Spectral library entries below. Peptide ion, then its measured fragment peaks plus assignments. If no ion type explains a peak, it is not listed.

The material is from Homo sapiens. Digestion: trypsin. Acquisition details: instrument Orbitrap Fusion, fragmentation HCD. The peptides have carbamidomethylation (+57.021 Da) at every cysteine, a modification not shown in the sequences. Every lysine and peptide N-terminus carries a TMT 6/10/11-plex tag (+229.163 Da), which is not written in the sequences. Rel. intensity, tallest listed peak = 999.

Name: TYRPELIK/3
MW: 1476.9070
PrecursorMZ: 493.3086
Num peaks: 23
136.075 169 imm. Y
230.169 734 whole tag
303.222 53 a1
325.694 269 b3^2+
331.216 300 b1
340.185 73 internal PEL
365.706 167 b4-17^2+
376.274 999 y1
405.766 71 y5-18^2+
414.775 71 y5^2+
438.740 342 b5^2+
466.279 66 a2
489.358 593 y2
551.826 65 b7^2+
574.357 78 y7^2+
602.438 337 y3
633.354 615 b3-17
713.483 60 y4-18
731.486 123 y4
828.538 508 y5
859.446 348 b5-17
876.486 59 b5
972.531 95 b6-17
Est. probability: 99%

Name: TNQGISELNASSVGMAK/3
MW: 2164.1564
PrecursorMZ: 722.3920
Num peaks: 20
230.170 999 whole tag
331.214 34 b1
359.210 83 y5-17^2+
376.276 348 y1
445.259 50 b2
447.313 203 y2
545.324 108 a3
573.322 40 b3
578.355 81 y3
630.337 158 b4
635.373 374 y4
715.433 86 a5
734.440 94 y5
743.421 201 b5
812.442 63 b6-18
821.463 51 y6
830.458 90 b6
908.495 50 y7
959.498 235 b7
1072.564 61 b8
Est. probability: 99%

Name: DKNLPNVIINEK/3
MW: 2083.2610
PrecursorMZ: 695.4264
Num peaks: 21
230.170 999 whole tag
311.170 62 internal PNV
345.196 89 b1
376.275 672 y1
408.752 190 b3^2+
465.293 290 b4^2+
487.303 67 y2-18
505.316 153 y2
513.822 80 b5^2+
570.841 791 b6^2+
611.364 61 b7-18^2+
619.359 310 y3
620.374 365 b7^2+
676.921 140 b8^2+
732.446 309 y4
816.491 82 b3
845.531 163 y5
901.582 78 a4
929.575 95 b4
1140.675 62 b6
1155.685 86 y8
Est. probability: 99%

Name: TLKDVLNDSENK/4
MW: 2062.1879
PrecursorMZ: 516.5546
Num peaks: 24
189.087 25 internal SE-28
199.072 20 internal SE-18
217.083 18 internal SE
230.077 35 internal ND
230.170 282 whole tag
331.217 43 b1
376.276 226 y1
401.285 86 b3^2+
444.299 49 b2
449.789 15 b4-18^2+
458.797 999 b4^2+
473.290 83 y2-17
490.318 309 y2
508.330 365 b5^2+
564.872 190 b6^2+
601.354 49 y3-18
619.359 117 y3
621.893 81 b7^2+
670.402 19 b8-18^2+
670.896 42 b8-17^2+
679.409 175 b8^2+
706.391 35 y4
713.920 38 b9-18^2+
714.417 49 b9-18^2+ M+1
Est. probability: 99%